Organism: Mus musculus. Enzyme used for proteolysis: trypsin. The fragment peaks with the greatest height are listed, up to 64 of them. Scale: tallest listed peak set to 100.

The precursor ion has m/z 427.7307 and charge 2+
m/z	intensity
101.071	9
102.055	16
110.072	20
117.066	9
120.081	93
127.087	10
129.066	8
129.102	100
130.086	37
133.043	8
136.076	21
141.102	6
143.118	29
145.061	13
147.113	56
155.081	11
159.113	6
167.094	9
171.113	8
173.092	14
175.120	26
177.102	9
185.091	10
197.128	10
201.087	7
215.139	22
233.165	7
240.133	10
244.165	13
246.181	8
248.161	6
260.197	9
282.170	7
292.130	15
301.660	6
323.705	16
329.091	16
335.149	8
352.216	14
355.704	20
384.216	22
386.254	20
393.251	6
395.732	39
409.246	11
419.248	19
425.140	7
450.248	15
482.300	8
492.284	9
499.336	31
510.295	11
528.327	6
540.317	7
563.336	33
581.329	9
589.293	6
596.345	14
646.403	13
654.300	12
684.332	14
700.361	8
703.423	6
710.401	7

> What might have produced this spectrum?
1) SGFLM[Oxidation]RK [99%]

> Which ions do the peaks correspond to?
147.113,y1
450.248,y3
563.336,y4
282.170,y4^2
710.401,y5
355.704,y5^2
384.216,y6^2
145.061,b2
292.130,b3
129.102,y1-H2O
130.086,y1-NH3
386.254,y3-CH4SO
499.336,y4-CH4SO
646.403,y5-CH4SO
323.705,y5-CH4SO^2
703.423,y6-CH4SO
352.216,y6-CH4SO^2
117.066,a2
395.732,parent-CH4SO^2
120.081,Imm-F

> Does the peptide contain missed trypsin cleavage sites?
Number missed: 1, directly after R6.

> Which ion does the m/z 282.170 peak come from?
The ion y4^2 gives the peak at m/z 282.170; it corresponds to the last 4 residues (LMRK), charge 2+.